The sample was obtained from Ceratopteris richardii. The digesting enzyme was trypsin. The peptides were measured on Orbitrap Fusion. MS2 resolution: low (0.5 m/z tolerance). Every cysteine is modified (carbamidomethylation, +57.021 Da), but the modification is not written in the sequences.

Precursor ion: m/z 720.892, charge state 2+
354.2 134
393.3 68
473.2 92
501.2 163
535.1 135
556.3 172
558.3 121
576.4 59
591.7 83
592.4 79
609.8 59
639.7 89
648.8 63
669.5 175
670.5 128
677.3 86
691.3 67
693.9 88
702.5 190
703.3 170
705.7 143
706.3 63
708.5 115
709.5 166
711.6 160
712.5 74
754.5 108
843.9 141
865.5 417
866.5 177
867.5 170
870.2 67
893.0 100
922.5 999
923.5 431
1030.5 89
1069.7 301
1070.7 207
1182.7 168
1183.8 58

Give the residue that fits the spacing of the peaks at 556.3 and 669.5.
Spacing 113.2 -> leucine or isoleucine (L/I), residue mass 113.1.

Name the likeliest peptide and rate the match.
EELFGPVLYVFK
Confidence: 99%

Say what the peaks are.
{"b3-H2O": 354.2, "y3": 393.3, "b4-H2O": 501.2, "y4": 556.3, "b5-H2O": 558.3, "b5": 576.4, "y10 2+": 591.7, "y5": 669.5, "b7-H2O": 754.5, "y7": 865.5, "y7 iso1": 866.5, "y8": 922.5, "y8 iso1": 923.5, "b9-H2O": 1030.5, "y9": 1069.7, "y9 iso1": 1070.7, "y10": 1182.7, "y10 iso1": 1183.8}

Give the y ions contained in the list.
y3, y4, y5, y7, y8, y9 and y10.

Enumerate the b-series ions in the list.
b5.

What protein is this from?
aldehyde dehydrogenase (NAD(+)) (KP509_20G031600, A0A8T2SG27), residues 397 to 408.

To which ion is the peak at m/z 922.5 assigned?
Identity of m/z 922.5: y8 - the last 8 residues (GPVLYVFK), charge 1+.